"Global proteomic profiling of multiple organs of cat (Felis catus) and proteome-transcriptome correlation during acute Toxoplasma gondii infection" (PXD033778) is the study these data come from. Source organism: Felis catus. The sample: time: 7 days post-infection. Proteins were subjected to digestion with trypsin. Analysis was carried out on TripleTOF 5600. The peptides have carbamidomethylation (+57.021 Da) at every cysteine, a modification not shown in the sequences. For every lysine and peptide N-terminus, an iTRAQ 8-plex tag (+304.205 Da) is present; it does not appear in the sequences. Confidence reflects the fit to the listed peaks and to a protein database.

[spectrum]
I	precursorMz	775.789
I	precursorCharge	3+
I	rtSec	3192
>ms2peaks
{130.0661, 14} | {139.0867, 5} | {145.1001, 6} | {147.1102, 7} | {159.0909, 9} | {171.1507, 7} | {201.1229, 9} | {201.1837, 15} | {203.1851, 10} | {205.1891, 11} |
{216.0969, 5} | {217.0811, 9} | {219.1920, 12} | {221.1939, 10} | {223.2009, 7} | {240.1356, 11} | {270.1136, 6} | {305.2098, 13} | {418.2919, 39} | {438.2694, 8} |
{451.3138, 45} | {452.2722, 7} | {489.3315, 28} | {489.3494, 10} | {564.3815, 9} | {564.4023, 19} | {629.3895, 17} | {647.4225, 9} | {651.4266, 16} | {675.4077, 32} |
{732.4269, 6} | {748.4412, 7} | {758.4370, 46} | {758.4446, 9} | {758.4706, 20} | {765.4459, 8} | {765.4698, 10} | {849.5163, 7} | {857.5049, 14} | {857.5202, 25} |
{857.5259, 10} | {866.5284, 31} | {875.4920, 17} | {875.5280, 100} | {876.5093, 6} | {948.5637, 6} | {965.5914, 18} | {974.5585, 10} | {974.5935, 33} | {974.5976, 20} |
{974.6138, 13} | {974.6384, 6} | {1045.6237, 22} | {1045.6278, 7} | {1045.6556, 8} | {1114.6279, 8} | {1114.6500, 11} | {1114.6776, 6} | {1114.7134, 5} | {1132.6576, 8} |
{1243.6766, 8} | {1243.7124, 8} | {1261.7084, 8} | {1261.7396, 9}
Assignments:
451.3138	y1 +K
564.4023	y2 +L
651.4266	y3 +S
765.4698	y4 +N
866.5284	y5 +T
965.5914	y6 +V
418.2919	b1 +L
489.3315	b2 +A
675.4077	b3 +W
875.5280	b5 +TV
974.5976	b6 +V
1045.6278	b7 +A
1132.6576	b8 +S
1261.7084	b9 +E
748.4412	y4-NH3
948.5637	y6-NH3
758.4446	b4-H2O
857.5202	b5-H2O
1114.6500	b8-H2O
1243.7124	b9-H2O
647.4225	a3
201.1229	internal-TV
216.0969	internal-TN
217.0811	internal-SE
159.0909	imm W
305.2098	whole tag
Matches: {"LAWTVVASEVVTNSLK": "99%"}
From protein: Titin (TTN, A0ABI8A553) | Species: Felis catus | Measured neutral mass: 2324.345 Da | Stretches of unproven order: T4-V5